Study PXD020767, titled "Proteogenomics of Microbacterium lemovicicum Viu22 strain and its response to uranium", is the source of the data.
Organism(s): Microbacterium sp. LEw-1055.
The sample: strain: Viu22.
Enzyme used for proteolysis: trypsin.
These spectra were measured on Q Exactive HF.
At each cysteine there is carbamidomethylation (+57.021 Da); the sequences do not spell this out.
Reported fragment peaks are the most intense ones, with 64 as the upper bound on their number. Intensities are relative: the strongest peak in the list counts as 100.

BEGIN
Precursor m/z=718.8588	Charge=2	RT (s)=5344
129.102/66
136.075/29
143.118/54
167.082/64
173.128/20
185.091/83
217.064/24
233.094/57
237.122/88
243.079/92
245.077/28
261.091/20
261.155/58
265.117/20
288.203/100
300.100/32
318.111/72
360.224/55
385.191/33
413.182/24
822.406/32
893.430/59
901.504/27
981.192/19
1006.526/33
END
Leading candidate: EMGLLAADEFVNK, 0.99
Modifications: none
Chemical formula: C63H101N15O21S
Explained intensity: 53%
Bond coverage: 7 of 12
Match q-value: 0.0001
Interpreted peaks: 129.102 y1-H2O+, 233.094 a2+, 243.079 b2-H2O+, 245.077 internal DE, 261.091 b2+, 261.155 y2+, 300.100 b3-H2O+, 318.111 b3+, 360.224 y3+, 413.182 b4-H2O+, 822.406 y7+, 893.430 y8+, 1006.526 y9+